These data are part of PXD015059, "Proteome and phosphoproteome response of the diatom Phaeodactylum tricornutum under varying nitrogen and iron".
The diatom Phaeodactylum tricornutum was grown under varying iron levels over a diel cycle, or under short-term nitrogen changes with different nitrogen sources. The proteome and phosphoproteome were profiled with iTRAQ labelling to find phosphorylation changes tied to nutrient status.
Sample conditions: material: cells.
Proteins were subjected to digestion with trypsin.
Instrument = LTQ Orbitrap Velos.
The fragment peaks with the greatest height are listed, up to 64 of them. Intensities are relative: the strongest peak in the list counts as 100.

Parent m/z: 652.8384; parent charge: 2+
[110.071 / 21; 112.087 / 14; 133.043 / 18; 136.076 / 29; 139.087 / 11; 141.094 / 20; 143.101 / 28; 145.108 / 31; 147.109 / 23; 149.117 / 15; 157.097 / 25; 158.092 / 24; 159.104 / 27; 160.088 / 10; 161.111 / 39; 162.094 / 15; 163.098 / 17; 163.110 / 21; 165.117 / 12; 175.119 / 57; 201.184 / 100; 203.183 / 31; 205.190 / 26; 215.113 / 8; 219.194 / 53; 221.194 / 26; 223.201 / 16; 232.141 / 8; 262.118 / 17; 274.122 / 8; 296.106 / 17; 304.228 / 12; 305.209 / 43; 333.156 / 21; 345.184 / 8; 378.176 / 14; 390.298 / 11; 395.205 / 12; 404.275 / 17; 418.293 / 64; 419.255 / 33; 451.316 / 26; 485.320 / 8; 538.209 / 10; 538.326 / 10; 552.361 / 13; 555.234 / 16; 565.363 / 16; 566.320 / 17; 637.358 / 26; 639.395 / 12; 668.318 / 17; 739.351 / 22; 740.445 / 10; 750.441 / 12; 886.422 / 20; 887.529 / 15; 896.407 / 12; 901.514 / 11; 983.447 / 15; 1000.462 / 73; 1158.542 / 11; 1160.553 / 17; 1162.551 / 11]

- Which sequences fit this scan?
  [+304.2054]-NFALC[+57.0215]YGR
Confidence: almost certain, 99%

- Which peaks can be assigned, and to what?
  112.087 (imm R-NH3); 133.043 (imm C(cam)); 136.076 (imm Y); 158.092 (y1-NH3+); 175.119 (y1+); 215.113 (y2-NH3+); 232.141 (y2+); 378.176 (y3-NH3+); 395.205 (y3+); 419.255 (b1+); 538.209 (y4-NH3+); 538.326 (a2+); 555.234 (y4+); 566.320 (b2+); 637.358 (b3+); 668.318 (y5+); 739.351 (y6+); 750.441 (b4+); 886.422 (y7+)

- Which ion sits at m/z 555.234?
  The peak at m/z 555.234 is assigned to y4+, which represents the last 4 residues (CYGR), charge 1+.